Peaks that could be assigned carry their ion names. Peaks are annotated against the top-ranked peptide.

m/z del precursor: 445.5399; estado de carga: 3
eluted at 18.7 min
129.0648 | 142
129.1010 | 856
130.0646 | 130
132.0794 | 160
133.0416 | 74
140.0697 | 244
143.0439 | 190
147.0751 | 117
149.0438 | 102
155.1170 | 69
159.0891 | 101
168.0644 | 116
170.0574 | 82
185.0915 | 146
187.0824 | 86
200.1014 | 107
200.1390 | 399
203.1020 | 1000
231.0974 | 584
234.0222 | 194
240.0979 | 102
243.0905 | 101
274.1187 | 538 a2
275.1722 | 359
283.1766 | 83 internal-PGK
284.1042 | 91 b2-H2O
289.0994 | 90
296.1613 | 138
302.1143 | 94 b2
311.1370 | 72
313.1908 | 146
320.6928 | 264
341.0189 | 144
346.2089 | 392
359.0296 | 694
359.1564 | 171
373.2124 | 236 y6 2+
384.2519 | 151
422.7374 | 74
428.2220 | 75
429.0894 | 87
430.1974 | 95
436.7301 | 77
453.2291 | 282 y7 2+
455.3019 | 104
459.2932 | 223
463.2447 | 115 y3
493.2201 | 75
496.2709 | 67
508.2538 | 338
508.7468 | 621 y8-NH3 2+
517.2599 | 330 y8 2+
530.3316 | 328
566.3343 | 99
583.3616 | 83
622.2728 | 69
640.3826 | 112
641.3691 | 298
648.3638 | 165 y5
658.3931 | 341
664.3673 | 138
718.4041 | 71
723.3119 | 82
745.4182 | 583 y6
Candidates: {"DWQC[+57.0215]PGKKRC[+57.0215]": 0.99}
Modified residues: carbamidomethylation on C4 and carbamidomethylation on C10 | Elemental formula: C55H87N19O16S2 | Error: -3.1 ppm | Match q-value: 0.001 | From protein: Antileukoproteinase (SLPI, P03973) | Taxon: Homo sapiens | Observed mass: 1333.598 Da

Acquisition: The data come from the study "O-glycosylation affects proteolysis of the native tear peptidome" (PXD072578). The biological material was derived from Homo sapiens. Experimental condition: material: tear fluid; extract: endogenous peptides (10 kDa filtrate). These are peptides measured without any protease digest. The spectra come from Orbitrap Eclipse, and fragmentation was by HCD.